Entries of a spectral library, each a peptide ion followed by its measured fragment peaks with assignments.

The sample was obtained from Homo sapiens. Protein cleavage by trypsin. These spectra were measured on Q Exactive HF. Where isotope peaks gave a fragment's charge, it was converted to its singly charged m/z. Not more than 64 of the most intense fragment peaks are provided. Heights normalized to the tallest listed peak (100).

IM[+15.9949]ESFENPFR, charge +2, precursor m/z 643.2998
147.112=24
155.081=40
157.061=9
157.133=24
158.092=15 = y(1)-NH3
166.086=10
169.134=11
171.112=10
173.128=15
175.119=60 = y(1)
180.102=82
183.113=12
183.149=12
185.092=12
185.128=16
185.164=12
189.086=9
197.127=21 = b(2)-CH4SO
199.071=10
199.180=21
200.138=16
201.123=50
203.066=9
207.112=8
211.108=10
213.087=18
213.160=10
215.139=21
227.174=14
229.117=14
240.132=10
243.135=18
249.091=13
261.126=24 = b(2)
272.172=16
277.085=12
284.159=8
326.173=9
327.129=24
364.113=10
402.212=18 = y(3)-NH3
419.239=23 = y(3)
441.199=13
528.784=13
533.282=18 = y(4)
538.221=9
560.275=25
573.331=20
602.343=15
662.323=16 = y(5)
688.357=12
714.411=9
715.429=9
789.402=43
809.390=32 = y(6)
821.442=10
864.474=9
896.427=72 = y(7)
937.494=11
959.511=40
1007.451=10 = y(8)-H2O
1025.471=100 = y(8)
1056.556=23
1108.485=11
Match probability: 0.99

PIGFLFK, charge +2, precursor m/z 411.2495
177.102=100
183.149=41 = a(2)
211.144=67 = b(2)
237.552=25
266.497=27
294.184=36 = y(2)
347.408=25
407.266=27 = y(3)
437.262=28
594.631=30
719.557=44
Match probability: 0.90

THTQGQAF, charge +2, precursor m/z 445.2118
147.113=9
149.045=10
155.082=5
157.134=5
158.092=6
159.077=10
166.053=19
166.086=77 = y(1)
167.056=21
173.092=13
175.119=28
185.129=4
186.087=7
197.128=25
201.088=17
201.122=5
203.103=5
213.087=5
215.139=46
217.792=18
223.075=9
225.044=7
225.123=8
229.130=5
230.114=7
231.098=6
237.123=16 = y(2)
239.114=33 = b(2)
241.082=4
243.135=8
246.156=11
254.611=7 = b(5)-NH3++
263.125=6 = b(5)++
285.128=6
302.134=6
317.193=22
322.151=6 = b(3)-H2O
330.130=5
333.177=11
340.162=12 = b(3)
341.019=5
342.997=10
359.028=100
400.713=4
422.214=9
428.225=7
450.210=6 = b(4)-H2O
468.220=7 = b(4)
517.299=18
524.260=5
525.242=13 = b(5)
542.268=23
557.268=14
569.250=11
575.277=39
628.314=4
635.286=14 = b(6)-H2O
646.318=82
653.300=19 = b(6)
660.328=5
705.345=4
706.320=5 = b(7)-H2O
707.319=5
747.389=17
Match probability: 0.99

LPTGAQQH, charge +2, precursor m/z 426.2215
147.112=17
155.069=10
155.082=15
156.077=74 = y(1)
159.076=9 = internal-TG
171.113=37 = internal-PT-CO
173.128=16
175.119=40
181.096=8 = internal-PT-H2O
183.149=23 = a(2)
185.165=43
187.144=8
199.107=17 = internal-PT
204.134=15
211.144=14 = b(2)
213.161=10
217.263=17
217.289=46
219.150=16
226.082=13
228.138=7
232.140=22
249.096=10
257.124=20 = internal-QQ
266.123=13 = y(2)-H2O
267.109=16 = y(2)-NH3
284.134=14 = y(2)
304.449=22
311.943=9
315.163=9
315.202=7
344.193=7
360.671=11 = y(7)-H2O++
361.172=16 = y(7)-NH3++
368.155=8
370.660=8
395.164=8 = y(3)-NH3
420.206=11
459.258=7
483.226=11 = y(4)
503.293=9
508.249=12
515.255=9
540.254=63 = y(5)
574.280=13
605.282=26
609.298=18
624.270=12 = y(6)-NH3
632.351=13
638.277=28
641.300=87 = y(6)
651.277=15
737.346=9
738.349=100 = y(7)
Match probability: 0.99

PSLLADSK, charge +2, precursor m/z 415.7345
147.112=32 = y(1)
148.076=4
156.076=3
157.096=39 = a(2)
157.133=7 = internal-LA-CO
158.092=8
167.081=30 = b(2)-H2O
171.112=6
173.128=16 = internal-SL-CO
175.118=24
183.112=5 = internal-SL-H2O
185.091=43 = b(2)
185.127=8 = internal-LA
185.165=5
186.123=3
197.127=6
198.124=4
199.107=6
199.179=17 = internal-LL-CO
200.138=7
201.123=31 = internal-SL
207.112=6
215.139=5
216.133=21 = y(2)-H2O
217.118=3 = y(2)-NH3
218.097=5
218.132=12
218.154=8
223.155=6
227.174=8 = internal-LL
228.134=3
234.144=100 = y(2)
251.148=5
274.102=3 = internal-ADS
280.164=27 = b(3)-H2O
298.141=4
298.176=26 = b(3)
298.212=4 = internal-LLA
300.153=17 = internal-LAD
314.206=17 = internal-SLL
331.157=3 = y(3)-H2O
344.975=7
349.170=27 = y(3)
369.171=5
383.263=5
385.241=4 = internal-SLLA
387.187=7 = internal-LADS
398.249=3
399.236=4
402.194=5 = y(4)-H2O
411.252=13
420.207=36 = y(4)
460.289=3
489.270=7
496.249=4
500.272=6
515.286=8 = y(5)-H2O
533.291=39 = y(5)
592.333=4
597.322=4 = b(6)
604.301=8
646.374=35 = y(6)
715.392=8 = y(7)-H2O
733.405=71 = y(7)
Match probability: 0.99